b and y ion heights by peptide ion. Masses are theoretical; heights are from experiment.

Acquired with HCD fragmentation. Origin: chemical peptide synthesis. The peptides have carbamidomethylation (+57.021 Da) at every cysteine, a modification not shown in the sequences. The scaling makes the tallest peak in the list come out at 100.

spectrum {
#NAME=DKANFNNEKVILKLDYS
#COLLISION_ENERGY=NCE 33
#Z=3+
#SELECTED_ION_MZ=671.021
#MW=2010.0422
MZ | norm. int. | Annotation
:--- | :--- | :---
884.467 | 100 | y15^2+
244.129 | 100 | b2
269.113 | 86 | y2
625.319 | 82 | y5
851.487 | 80 | y7
738.403 | 78 | y6
315.166 | 62 | b3
950.556 | 53 | y8
848.949 | 46 | y14^2+
580.788 | 43 | b10^2+
933.406 | 37 | b8
791.927 | 34 | y13^2+
106.050 | 31 | y1
637.330 | 29 | b11^2+
690.321 | 26 | b6
757.920 | 23 | b13^2+
693.872 | 23 | b12^2+
871.975 | 22 | b15^2+
814.462 | 22 | b14^2+
429.209 | 21 | b4
576.278 | 19 | b5
804.363 | 19 | b7
1061.501 | 16 | b9
1078.651 | 16 | y9
539.829 | 16 | y9^2+
718.393 | 15 | y12^2+
497.224 | 14 | y4
661.372 | 12 | y11^2+
531.254 | 8 | b9^2+
402.685 | 7 | b7^2+
384.140 | 7 | y3
467.207 | 6 | b8^2+
953.507 | 5 | b16^2+
345.664 | 5 | b6^2+
1273.654 | 5 | b11
1386.738 | 5 | b12
}

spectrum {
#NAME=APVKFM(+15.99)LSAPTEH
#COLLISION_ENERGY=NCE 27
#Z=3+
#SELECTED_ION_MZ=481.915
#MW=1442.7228
MZ | norm. int. | Annotation
:--- | :--- | :---
483.220 | 100 | y4
638.324 | 98 | y11^2+
686.850 | 73 | y12^2+
156.077 | 50 | y1
554.257 | 44 | y5
641.289 | 42 | y6
242.114 | 42 | y4^2+
588.790 | 29 | y10^2+
169.097 | 24 | b2
445.744 | 21 | b8^2+
345.686 | 16 | b6^2+
690.364 | 14 | b6
285.119 | 13 | y2
1048.477 | 11 | y9
386.167 | 11 | y3
402.228 | 10 | b7^2+
890.480 | 9 | b8
754.373 | 8 | y7
803.448 | 6 | b7
277.632 | 5 | y5^2+
481.262 | 5 | b9^2+
961.518 | 4 | b9
268.166 | 4 | b3
901.408 | 4 | y8
524.742 | 3 | y9^2+
321.148 | 2 | y6^2+
}

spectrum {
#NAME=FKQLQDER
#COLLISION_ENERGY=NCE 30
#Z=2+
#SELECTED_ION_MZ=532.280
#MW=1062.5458
MZ | norm. int. | Annotation
:--- | :--- | :---
788.390 | 100 | y6
304.162 | 45 | y2
276.171 | 33 | b2
660.331 | 33 | y5
458.746 | 25 | y7^2+
547.247 | 17 | y4
404.229 | 13 | b3
760.399 | 11 | b6
175.119 | 7 | y1
517.313 | 5 | b4
419.188 | 2 | y3
916.485 | 2 | y7
}

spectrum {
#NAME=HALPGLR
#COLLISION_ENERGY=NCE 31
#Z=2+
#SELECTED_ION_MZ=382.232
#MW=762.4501
MZ | norm. int. | Annotation
:--- | :--- | :---
626.398 | 100 | y6
209.103 | 80 | b2
442.277 | 79 | y4
555.361 | 78 | y5
175.119 | 25 | y1
322.187 | 17 | b3
476.262 | 5 | b5
345.224 | 3 | y3
589.346 | 2 | b6
288.203 | 2 | y2
221.642 | 2 | y4^2+
}

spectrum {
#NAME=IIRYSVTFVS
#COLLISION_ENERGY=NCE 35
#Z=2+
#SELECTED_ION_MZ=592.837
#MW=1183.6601
MZ | norm. int. | Annotation
:--- | :--- | :---
980.556 | 100 | b8
833.488 | 85 | b7
205.118 | 32 | y2
732.440 | 25 | b6
633.372 | 14 | b5
383.277 | 11 | b3
417.248 | 5 | b7^2+
227.175 | 4 | b2
958.499 | 4 | y8
317.190 | 2 | b5^2+
546.340 | 2 | b4
490.782 | 2 | b8^2+
1079.625 | 2 | b9
}

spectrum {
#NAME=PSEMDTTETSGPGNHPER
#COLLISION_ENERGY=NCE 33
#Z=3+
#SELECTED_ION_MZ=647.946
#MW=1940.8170
MZ | norm. int. | Annotation
:--- | :--- | :---
401.214 | 100 | y3
863.412 | 68 | y8
806.390 | 57 | y7
950.444 | 49 | y9
185.092 | 44 | b2
403.699 | 43 | y7^2+
314.135 | 38 | b3
175.119 | 37 | y1
749.332 | 37 | y14^2+
1051.492 | 35 | y10
641.295 | 35 | y12^2+
538.273 | 35 | y4
432.210 | 33 | y8^2+
560.202 | 31 | b5
922.889 | 27 | y17^2+
709.338 | 23 | y6
526.249 | 22 | y10^2+
475.726 | 17 | y9^2+
691.818 | 16 | y13^2+
814.852 | 16 | y15^2+
590.771 | 14 | y11^2+
1180.534 | 13 | y11
269.640 | 7 | y4^2+
}

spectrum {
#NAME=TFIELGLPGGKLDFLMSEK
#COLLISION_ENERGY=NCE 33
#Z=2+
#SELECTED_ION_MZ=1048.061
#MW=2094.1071
MZ | norm. int. | Annotation
:--- | :--- | :---
1321.682 | 100 | y12
249.123 | 43 | b2
661.345 | 34 | y12^2+
661.356 | 34 | b6
1491.788 | 23 | y14
491.250 | 18 | b4
362.207 | 17 | b3
982.491 | 13 | y8
754.380 | 12 | y6
867.461 | 11 | y16^2+
363.187 | 10 | y3
147.113 | 9 | y1
}

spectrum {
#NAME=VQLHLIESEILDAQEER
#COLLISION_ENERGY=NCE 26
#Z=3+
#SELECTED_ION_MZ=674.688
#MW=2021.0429
MZ | norm. int. | Annotation
:--- | :--- | :---
747.327 | 100 | y6
860.411 | 62 | y7
1049.563 | 55 | b9
632.300 | 37 | y5
1162.647 | 28 | b10
525.285 | 28 | b9^2+
561.263 | 22 | y4
581.827 | 16 | b10^2+
430.709 | 13 | y7^2+
833.488 | 12 | b7
433.204 | 11 | y3
973.495 | 11 | y8
704.445 | 10 | b6
304.162 | 7 | y2
695.882 | 6 | b12^2+
920.520 | 6 | b8
591.361 | 5 | b5
487.251 | 5 | y8^2+
175.119 | 5 | y1
638.369 | 3 | b11^2+
228.134 | 3 | b2
460.764 | 3 | b8^2+
417.248 | 2 | b7^2+
478.277 | 2 | b4
374.167 | 2 | y6^2+
316.654 | 2 | y5^2+
1275.731 | 1 | b11
281.135 | 1 | y4^2+
1189.570 | 1 | y10
1102.537 | 1 | y9
731.401 | 1 | b13^2+
341.218 | 1 | b3
595.288 | 1 | y10^2+
1461.795 | 1 | b13
}

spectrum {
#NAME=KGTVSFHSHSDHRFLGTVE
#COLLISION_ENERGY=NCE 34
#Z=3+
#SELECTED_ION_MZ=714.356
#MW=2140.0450
MZ | norm. int. | Annotation
:--- | :--- | :---
148.060 | 100 | y1
958.510 | 88 | y8
1006.982 | 68 | y18^2+
247.129 | 33 | y2
1160.569 | 25 | y10
878.414 | 25 | y15^2+
186.124 | 24 | b2
897.445 | 20 | b16^2+
649.318 | 19 | y11^2+
757.399 | 18 | b7
844.431 | 16 | b8
1073.537 | 15 | y9
592.278 | 15 | b11^2+
1384.660 | 13 | y12
978.472 | 13 | y17^2+
1297.628 | 11 | y11
692.834 | 11 | y12^2+
947.969 | 11 | b17^2+
620.340 | 9 | b6
761.363 | 8 | y13^2+
386.240 | 7 | b4
}

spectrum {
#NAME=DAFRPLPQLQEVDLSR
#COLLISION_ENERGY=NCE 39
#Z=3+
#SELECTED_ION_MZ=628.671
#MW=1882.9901
MZ | norm. int. | Annotation
:--- | :--- | :---
700.378 | 100 | b6
925.489 | 56 | b8
375.235 | 55 | y3
718.373 | 54 | y6
490.262 | 41 | y4
589.330 | 36 | y5
846.432 | 36 | y7
959.516 | 23 | y8
175.119 | 20 | y1
262.151 | 11 | y2
587.294 | 8 | b5
399.219 | 8 | b7^2+
187.071 | 7 | b2
1038.573 | 6 | b9
294.150 | 5 | b5^2+
350.692 | 4 | b6^2+
849.470 | 4 | y14^2+
1087.574 | 3 | y9
463.248 | 3 | b8^2+
519.790 | 2 | b9^2+
797.430 | 2 | b7
775.936 | 2 | y13^2+
592.817 | 2 | y10^2+
1184.627 | 1 | y10
245.624 | 1 | b4^2+
334.140 | 1 | b3
1166.632 | 1 | b10
1394.743 | 1 | b12
1295.674 | 1 | b11
}

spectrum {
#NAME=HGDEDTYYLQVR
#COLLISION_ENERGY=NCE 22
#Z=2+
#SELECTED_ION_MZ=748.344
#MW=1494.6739
MZ | norm. int. | Annotation
:--- | :--- | :---
1358.622 | 100 | y11
195.088 | 73 | b2
1301.601 | 65 | y10
554.184 | 61 | b5
942.504 | 58 | y7
1057.531 | 32 | y8
175.119 | 26 | y1
1186.574 | 25 | y9
310.115 | 24 | b3
439.157 | 23 | b4
818.295 | 21 | b7
678.393 | 21 | y5
841.457 | 20 | y6
1094.443 | 18 | b9
402.246 | 15 | y3
515.330 | 15 | y4
1321.570 | 14 | b11
655.232 | 14 | b6
981.358 | 12 | b8
1222.501 | 11 | b10
679.815 | 10 | y11^2+
274.187 | 7 | y2
}

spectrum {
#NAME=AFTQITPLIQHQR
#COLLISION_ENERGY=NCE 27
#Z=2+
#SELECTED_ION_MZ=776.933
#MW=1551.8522
MZ | norm. int. | Annotation
:--- | :--- | :---
891.516 | 100 | y7
992.564 | 81 | y8
1105.648 | 30 | y9
667.881 | 19 | y11^2+
568.295 | 15 | y4
448.219 | 14 | b4
219.113 | 13 | b2
561.303 | 10 | b5
662.351 | 10 | b6
440.236 | 8 | y3
1233.706 | 7 | y10
617.357 | 7 | y10^2+
446.262 | 7 | y7^2+
320.160 | 6 | b3
681.379 | 6 | y5
496.785 | 6 | y8^2+
303.178 | 5 | y2
1334.754 | 4 | y11
553.327 | 3 | y9^2+
175.119 | 3 | y1
794.463 | 3 | y6
741.415 | 3 | y12^2+
1250.689 | 2 | b11
1378.748 | 1 | b12
985.572 | 1 | b9
872.488 | 1 | b8
}

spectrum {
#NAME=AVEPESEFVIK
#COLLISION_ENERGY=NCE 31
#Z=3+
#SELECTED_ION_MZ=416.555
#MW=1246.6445
MZ | norm. int. | Annotation
:--- | :--- | :---
147.113 | 100 | y1
260.197 | 90 | y2
171.113 | 64 | b2
506.334 | 54 | y4
359.265 | 38 | y3
474.755 | 23 | y8^2+
851.451 | 17 | y7
722.408 | 16 | y6
948.504 | 8 | y8
253.670 | 3 | y4^2+
300.155 | 3 | b3
635.376 | 3 | y5
742.325 | 2 | b7
889.394 | 1 | b8
}

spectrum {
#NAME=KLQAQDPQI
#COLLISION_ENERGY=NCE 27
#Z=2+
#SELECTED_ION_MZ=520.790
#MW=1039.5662
MZ | norm. int. | Annotation
:--- | :--- | :---
684.367 | 100 | b6
909.479 | 39 | b8
357.213 | 22 | y3
569.341 | 18 | b5
132.102 | 16 | y1
370.245 | 16 | b3
391.214 | 10 | b7^2+
472.240 | 10 | y4
781.420 | 10 | b7
441.282 | 6 | b4
455.243 | 5 | b8^2+
342.687 | 5 | b6^2+
260.160 | 4 | y2
242.186 | 4 | b2
671.336 | 3 | y6
600.299 | 1 | y5
285.174 | 1 | b5^2+
}